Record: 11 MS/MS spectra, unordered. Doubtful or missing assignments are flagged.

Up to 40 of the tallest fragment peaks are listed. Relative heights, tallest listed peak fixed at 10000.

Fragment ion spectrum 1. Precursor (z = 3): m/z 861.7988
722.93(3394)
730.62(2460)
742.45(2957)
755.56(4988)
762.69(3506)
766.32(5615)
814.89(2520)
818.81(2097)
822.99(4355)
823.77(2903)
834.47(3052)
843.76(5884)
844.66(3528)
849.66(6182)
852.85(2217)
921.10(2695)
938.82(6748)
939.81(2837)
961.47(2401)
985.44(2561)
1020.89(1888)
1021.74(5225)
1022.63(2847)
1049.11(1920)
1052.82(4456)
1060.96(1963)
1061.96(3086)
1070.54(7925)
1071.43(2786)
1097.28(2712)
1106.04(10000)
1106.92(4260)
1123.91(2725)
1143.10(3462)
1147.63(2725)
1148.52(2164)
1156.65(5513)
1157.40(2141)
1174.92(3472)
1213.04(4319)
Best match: IDLTERPGVVTFMANPVQAVATPR isolated at M+1
Reliability: favoured
Identified fragments:
  1106.04 b21^2
  1070.54 b20^2 or y20^2
  938.82 y9
  766.32 b14^2
  1052.82 y10
  822.99 b15^2
  742.45 y7
  939.81 y9 M+1
  1123.91 y11
  921.10 b17^2
  985.44 b18^2
  730.62 b13^2
  1020.89 b19^2

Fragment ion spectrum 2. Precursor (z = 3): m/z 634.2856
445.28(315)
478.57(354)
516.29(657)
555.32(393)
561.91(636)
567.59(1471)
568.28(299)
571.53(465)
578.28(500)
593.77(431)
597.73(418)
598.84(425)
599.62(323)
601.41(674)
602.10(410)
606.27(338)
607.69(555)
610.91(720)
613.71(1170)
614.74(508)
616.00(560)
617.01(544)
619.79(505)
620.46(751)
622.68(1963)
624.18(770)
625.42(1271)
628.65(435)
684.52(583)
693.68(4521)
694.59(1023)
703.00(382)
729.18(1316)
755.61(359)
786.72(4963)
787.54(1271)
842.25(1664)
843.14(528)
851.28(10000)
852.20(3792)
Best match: AEEDAEN[Deamidated]GEAEASKPQPK
Reliability: probable
Chemical formula: C77H121N21O35
Identified fragments:
  851.28 y16^2
  786.72 y15^2
  693.68 y13^2
  567.59 y16^3
  729.18 y14^2
  516.29 b5
  445.28 b4

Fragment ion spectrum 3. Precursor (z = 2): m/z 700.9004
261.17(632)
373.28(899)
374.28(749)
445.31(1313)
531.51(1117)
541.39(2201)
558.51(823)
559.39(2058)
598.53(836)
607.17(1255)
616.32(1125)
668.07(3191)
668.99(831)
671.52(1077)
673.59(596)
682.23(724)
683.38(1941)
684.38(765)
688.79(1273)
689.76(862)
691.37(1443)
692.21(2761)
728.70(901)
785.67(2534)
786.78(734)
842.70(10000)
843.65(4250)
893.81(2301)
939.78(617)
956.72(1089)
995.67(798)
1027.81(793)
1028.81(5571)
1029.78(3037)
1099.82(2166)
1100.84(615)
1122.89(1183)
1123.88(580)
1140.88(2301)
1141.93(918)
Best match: TSLAWGGGLLAIGGK
Reliability: secure
Chemical formula: C64H105N17O18 | Peptide ends: one end was not made by the enzyme
Identified fragments:
  842.70 y10
  1028.81 y11
  1029.78 y11 M+1
  692.21 precursor-18^2
  785.67 y9
  1140.88 b12
  541.39 b5-18
  1099.82 y12
  559.39 b5
  445.31 y5
  607.17 y13^2
  1122.89 b12-18
  616.32 b6
  531.51 a5
  956.72 b10
  671.52 y7
  1141.93 b12 M+1
  728.70 y8
  373.28 b4
  598.53 b6-18
  558.51 y6
  1027.81 b11
  786.78 y9 M+1
  261.17 y3
  1100.84 y12 M+1
  673.59 b7
  1123.88 b12-18 M+1

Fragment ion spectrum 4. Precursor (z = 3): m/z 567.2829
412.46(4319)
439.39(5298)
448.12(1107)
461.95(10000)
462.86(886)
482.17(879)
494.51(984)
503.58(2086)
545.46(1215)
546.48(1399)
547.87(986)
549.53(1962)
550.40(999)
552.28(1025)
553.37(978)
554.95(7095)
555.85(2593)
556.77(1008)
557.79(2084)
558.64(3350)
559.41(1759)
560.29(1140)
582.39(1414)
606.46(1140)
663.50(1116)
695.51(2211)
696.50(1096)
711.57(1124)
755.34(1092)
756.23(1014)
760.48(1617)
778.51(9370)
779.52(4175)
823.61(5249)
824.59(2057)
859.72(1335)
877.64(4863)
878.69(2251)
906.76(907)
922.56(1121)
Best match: AHLMEIQVN[Deamidated]GGTTAEK
Reliability: secure
Chemical formula: C71H118N20O26S
Identified fragments:
  461.95 b8^2
  778.51 y8
  439.39 y9^2
  823.61 b7
  877.64 y9
  412.46 b7^2
  779.52 y8 M+1
  878.69 y9 M+1
  695.51 b6
  503.58 y10^2
  824.59 b7 M+1
  549.53 y5
  582.39 b5
  606.46 y6
  922.56 b8
  663.50 y7
  696.50 b6 M+1
  547.87 b10^2

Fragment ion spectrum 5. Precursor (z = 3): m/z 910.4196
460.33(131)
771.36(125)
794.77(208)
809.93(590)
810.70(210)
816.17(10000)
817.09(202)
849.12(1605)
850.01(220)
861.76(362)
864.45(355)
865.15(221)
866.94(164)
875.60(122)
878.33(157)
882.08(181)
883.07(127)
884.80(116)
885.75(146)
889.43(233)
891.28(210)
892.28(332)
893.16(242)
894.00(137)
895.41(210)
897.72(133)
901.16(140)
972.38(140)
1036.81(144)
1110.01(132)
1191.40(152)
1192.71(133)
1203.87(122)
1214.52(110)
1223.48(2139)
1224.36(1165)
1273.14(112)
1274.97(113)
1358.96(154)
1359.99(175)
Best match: LAVPEM[Oxidation]ESGAPDSVHATDGTVEESQR isolated at M+1
Reliability: favoured
Identified fragments:
  816.17 y15^2
  1223.48 y23^2
  849.12 y24^3
  864.45 y16^2

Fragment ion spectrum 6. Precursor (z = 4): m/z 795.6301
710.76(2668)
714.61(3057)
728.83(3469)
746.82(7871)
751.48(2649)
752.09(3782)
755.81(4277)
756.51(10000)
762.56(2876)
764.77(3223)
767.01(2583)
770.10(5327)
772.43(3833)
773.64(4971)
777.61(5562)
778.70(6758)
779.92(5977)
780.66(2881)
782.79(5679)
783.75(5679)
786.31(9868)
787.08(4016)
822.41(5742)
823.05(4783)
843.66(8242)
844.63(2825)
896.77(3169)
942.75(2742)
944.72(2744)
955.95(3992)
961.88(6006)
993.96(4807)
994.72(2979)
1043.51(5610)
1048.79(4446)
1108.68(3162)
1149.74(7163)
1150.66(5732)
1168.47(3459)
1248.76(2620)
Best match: ASHSSEDIHEVVEDEQTKVDVPQQVSER isolated at M+2
Reliability: uncertain
Lower-ranked matches: ASHSSEDIHEVVEDEQ[Deamidated]TKVDVPQQVSER isolated at M+1 (outside chance)
A deamidated peptide is hard to tell from a heavier isotope of the unmodified one.
Identified fragments (first sequence):
  843.66 y7
  822.41 y14^2 or y21^3
  1043.51 y18^2
  993.96 y17^2
  1168.47 b21^2
  896.77 b16^2 or b24^3
  844.63 y7 M+1
  942.75 y8
  710.76 b13^2

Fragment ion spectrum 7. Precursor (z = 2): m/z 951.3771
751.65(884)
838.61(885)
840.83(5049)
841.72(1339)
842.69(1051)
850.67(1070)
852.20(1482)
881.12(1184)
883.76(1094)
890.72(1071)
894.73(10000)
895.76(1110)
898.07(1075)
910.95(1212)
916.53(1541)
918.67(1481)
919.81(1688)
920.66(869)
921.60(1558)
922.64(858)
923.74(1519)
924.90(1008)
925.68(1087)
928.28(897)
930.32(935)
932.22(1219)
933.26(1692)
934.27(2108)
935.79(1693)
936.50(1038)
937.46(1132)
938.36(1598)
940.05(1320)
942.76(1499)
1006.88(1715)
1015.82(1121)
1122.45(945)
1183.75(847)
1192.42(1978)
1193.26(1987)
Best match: DNDNGWDTEAQSAQTSY
Reliability: uncertain
Identified fragments: -

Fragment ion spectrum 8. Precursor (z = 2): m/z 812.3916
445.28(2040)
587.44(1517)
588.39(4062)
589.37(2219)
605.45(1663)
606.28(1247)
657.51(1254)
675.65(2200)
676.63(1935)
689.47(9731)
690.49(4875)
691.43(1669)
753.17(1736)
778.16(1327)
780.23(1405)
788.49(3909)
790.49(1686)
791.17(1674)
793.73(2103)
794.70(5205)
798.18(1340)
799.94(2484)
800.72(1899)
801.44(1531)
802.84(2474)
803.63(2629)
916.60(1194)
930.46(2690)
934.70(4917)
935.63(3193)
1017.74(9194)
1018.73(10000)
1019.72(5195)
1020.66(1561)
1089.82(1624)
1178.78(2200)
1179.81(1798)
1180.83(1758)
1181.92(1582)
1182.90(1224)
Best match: EYLESALQPM[Oxidation]PGSGK isolated at M+1
Reliability: uncertain
Identified fragments:
  689.47 y7
  934.70 b8
  690.49 y7 M+1
  788.49 b7-18
  935.63 b8 M+1
  930.46 y9
  802.84 precursor-18^2
  1178.78 b10
  445.28 y5
  1179.81 b10 M+1
  916.60 b8-18

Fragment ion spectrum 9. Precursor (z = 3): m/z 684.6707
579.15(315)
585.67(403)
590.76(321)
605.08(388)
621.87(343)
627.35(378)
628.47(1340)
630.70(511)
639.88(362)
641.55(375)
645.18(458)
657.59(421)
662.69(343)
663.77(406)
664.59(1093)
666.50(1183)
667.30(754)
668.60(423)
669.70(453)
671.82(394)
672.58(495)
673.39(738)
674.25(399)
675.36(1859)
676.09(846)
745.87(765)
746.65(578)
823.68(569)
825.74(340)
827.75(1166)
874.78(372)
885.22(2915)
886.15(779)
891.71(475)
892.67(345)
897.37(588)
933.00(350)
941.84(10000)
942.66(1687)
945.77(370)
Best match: AVLDYYASLWNANW[Trp->Kynurenin]PHK
Reliability: outside chance
Lower-ranked matches: AVLDYYASLW[Trp->Kynurenin]NANWPHK (outside chance)
The fragments leave the site open.
Identified fragments (first sequence):
  941.84 y15^2
  885.22 b15^2 or y14^2
  675.36 b12-18^2
  827.75 y13^2 or b14-18^2
  664.59 y11^2

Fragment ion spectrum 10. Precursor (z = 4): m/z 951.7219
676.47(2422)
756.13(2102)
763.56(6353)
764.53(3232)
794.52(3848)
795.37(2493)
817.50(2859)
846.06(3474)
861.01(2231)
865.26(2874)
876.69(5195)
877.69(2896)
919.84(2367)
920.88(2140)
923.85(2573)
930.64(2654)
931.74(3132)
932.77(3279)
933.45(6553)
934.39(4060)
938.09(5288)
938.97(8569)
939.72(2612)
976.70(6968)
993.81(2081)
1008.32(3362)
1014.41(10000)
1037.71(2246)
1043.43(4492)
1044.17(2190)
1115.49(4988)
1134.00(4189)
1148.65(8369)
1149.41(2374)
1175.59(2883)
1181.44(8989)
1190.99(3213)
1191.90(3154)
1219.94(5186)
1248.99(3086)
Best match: IPEGIM[Oxidation]KPSASQDEAKPVVDGVDSSGSDLLSSEVVDK isolated at M+2
Reliability: uncertain
Identified fragments:
  763.56 y7
  876.69 y8
  794.52 b23^3
  764.53 y7 M+1
  1190.99 b23^2
  1248.99 y12
  877.69 y8 M+1
  676.47 y6
  756.13 b22^3

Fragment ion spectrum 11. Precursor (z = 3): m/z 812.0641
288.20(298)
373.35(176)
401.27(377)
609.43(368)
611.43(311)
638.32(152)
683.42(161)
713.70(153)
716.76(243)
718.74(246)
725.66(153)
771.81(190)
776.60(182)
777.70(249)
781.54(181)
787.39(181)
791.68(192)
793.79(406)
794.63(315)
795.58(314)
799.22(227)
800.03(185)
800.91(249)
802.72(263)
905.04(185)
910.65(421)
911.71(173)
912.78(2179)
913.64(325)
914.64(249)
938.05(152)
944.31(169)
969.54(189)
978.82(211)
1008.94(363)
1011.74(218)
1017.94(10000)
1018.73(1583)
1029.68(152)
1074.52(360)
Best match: TGEIPIPYKPDVDVDSVEW[Trp->Kynurenin]DR
Reliability: outside chance
Identified fragments:
  1017.94 y17^2
  912.78 y15^2
  401.27 b4
  609.43 y4
  611.43 b6
  288.20 b3

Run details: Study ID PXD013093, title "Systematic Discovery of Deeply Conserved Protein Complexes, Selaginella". Taxonomy: Selaginella moellendorffii. Native extract in Tris/NaCl/NP40 buffer; SEC or triple-column ion exchange (PolyWax, PolyWax, PolyCAT) HPLC fractionation; SP3 or ultrafiltration buffer exchange, reduction/alkylation, trypsin digest, C18 desalting; 75 min data-dependent LC-MS/MS on Orbitrap Fusion/Lumos. Digestion enzyme: trypsin. The experiment used Orbitrap Fusion Lumos as its mass spectrometer. MS2 resolution: low (0.5 m/z tolerance).